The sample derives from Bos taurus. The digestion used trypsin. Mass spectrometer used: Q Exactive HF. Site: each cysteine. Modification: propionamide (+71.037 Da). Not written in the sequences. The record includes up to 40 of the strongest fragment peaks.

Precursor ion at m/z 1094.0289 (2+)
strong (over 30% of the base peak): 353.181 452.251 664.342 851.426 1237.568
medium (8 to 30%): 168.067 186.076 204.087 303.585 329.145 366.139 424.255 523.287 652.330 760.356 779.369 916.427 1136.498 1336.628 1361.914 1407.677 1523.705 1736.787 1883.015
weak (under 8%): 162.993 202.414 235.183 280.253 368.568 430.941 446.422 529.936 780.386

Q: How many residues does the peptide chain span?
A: Residue count: 20.

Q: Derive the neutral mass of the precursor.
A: A neutral mass of 2186.043 Da follows from (m/z − 1.00728) × 2.

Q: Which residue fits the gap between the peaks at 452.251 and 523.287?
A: The residue matching the gap of 71.036 is alanine (A), residue mass 71.037.

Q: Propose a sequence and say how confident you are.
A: {"(-17.03)-QLQVAEQAVTGYHDPFSGTR": 0.99}

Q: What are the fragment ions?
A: 664.342: y6, 353.181: b3, 851.426: b8, 452.251: b4, 1237.568: y11, 523.287: b5, 1336.628: y12, 1523.705: b14, 652.330: b6, 779.369: y7, 1407.677: y13, 916.427: y8, 424.255: a4, 329.145: internal-AEQ, 780.386: b7

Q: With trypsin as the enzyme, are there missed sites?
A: Missed sites: 0.